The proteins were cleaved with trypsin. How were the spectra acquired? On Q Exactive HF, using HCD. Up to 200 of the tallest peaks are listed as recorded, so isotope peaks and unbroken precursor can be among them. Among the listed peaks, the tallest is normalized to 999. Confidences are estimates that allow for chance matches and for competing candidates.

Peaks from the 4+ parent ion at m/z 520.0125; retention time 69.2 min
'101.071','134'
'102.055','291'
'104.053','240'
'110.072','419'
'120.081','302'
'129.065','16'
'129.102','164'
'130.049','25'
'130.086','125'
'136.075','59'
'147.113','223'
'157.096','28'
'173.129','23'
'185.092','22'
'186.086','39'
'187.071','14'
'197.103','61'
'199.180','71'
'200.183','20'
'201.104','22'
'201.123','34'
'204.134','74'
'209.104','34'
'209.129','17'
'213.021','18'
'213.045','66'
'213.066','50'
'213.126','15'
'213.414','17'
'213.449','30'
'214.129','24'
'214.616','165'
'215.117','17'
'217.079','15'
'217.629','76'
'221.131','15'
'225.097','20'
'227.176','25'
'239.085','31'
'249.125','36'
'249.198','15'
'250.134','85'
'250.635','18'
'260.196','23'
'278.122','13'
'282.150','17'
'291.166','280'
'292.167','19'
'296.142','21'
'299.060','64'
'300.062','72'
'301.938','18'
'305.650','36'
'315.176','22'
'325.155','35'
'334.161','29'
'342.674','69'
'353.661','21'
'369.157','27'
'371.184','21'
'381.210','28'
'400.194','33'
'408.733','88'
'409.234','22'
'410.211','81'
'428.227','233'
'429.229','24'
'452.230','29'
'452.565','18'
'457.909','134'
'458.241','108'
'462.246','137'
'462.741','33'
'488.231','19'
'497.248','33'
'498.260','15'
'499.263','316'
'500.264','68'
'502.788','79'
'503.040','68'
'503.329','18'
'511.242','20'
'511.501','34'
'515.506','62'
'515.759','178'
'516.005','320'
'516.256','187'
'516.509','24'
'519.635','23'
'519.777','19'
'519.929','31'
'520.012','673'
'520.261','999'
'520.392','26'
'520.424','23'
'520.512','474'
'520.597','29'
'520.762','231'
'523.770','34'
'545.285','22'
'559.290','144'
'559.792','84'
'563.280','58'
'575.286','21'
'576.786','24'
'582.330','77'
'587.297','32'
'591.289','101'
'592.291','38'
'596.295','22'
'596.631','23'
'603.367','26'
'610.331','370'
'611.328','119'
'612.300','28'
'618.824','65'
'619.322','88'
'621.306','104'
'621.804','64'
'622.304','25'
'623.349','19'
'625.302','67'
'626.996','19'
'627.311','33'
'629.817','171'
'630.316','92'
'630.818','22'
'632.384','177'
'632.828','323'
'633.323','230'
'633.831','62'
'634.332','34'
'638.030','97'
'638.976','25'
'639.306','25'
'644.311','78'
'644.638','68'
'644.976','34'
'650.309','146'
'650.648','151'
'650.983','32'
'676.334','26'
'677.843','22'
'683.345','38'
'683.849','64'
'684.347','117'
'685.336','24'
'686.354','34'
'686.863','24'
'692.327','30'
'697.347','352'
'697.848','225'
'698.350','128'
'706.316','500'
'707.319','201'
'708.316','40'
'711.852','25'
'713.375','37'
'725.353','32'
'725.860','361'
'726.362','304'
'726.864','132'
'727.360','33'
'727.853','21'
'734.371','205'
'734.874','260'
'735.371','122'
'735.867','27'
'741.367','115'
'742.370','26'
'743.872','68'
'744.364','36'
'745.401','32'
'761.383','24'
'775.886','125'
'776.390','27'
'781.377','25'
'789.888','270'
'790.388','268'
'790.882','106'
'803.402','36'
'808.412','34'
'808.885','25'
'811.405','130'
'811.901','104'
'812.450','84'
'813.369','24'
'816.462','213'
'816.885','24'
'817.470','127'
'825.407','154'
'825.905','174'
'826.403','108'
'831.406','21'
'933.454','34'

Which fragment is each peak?
y1 = 147.113, y2 = 204.134, y3 = 291.166, y4 = 428.227, y4^2 = 214.616, y5 = 499.263, y5^2 = 250.134, y7 = 684.347, y7^2 = 342.674, y12^2 = 629.817, y13^2 = 686.354, y13^3 = 457.909, y14^2 = 743.872, b2 = 214.129, b3 = 315.176, b4 = 462.246, b5 = 591.289, b6 = 706.316, b6^2 = 353.661, b9^2 = 523.770, b10^2 = 559.290, b11^2 = 632.828, b12^2 = 697.347, b13^2 = 725.860, b14^2 = 789.888, b15^2 = 825.407, b16^3 = 596.295, b17^3 = 625.302, b18^3 = 644.311, y1-H2O = 129.102, y1-NH3 = 130.086, y4-H2O = 410.211, y6-NH3^2 = 305.650, y7-NH3^2 = 334.161, y12-NH3^2 = 621.306, y13-NH3^2 = 677.843, y14-H2O^2 = 734.874, b2-NH3 = 197.103, b14-NH3^2 = 781.377, b15-NH3^2 = 816.885, precursor-H2O^4 = 515.506, precursor-NH3^4 = 515.759, precursor^4 = 520.012, int. GQ = 186.086, int. EG = 187.071, int. AH = 209.104, int. TF-CO = 221.131, int. HS = 225.097, int. TF = 249.125, immonium Q = 101.071, immonium E = 102.055, immonium H = 110.072, immonium F = 120.081, y4^2+i = 215.117, y5^2+i = 250.635, y3+i = 292.167, y4+i = 429.229, y13^3+i = 458.241, y5+i = 500.264, precursor-NH3^4+i = 516.005, precursor-NH3^4+2i = 516.256, precursor-NH3^4+3i = 516.509, precursor^4+i = 520.261, precursor^4+2i = 520.512, precursor^4+3i = 520.762, b10^2+i = 559.792, b5+i = 592.291, b16^3+i = 596.631, y12-NH3^2+i = 621.804, y12-NH3^2+2i = 622.304, y12^2+i = 630.316, y12^2+2i = 630.818, b12^2+i = 697.848, b12^2+2i = 698.350, b6+i = 707.319, b6+2i = 708.316, b13^2+i = 726.362, b13^2+2i = 726.864, b13^2+3i = 727.360, y14-H2O^2+i = 735.371, y14-H2O^2+2i = 735.867, b14^2+i = 790.388, b15^2+i = 825.905, b15^2+2i = 826.403

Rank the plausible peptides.
1) GRTFEDIARAFEGQAHSGK (prob. 99%)
Further peaks fit a co-eluting peptide: NREPLMPSPQFIK (3+), giving y2 = 260.196, b3 = 400.194, b4 = 497.248, b5 = 610.331, b6 = 741.367, y7 = 816.462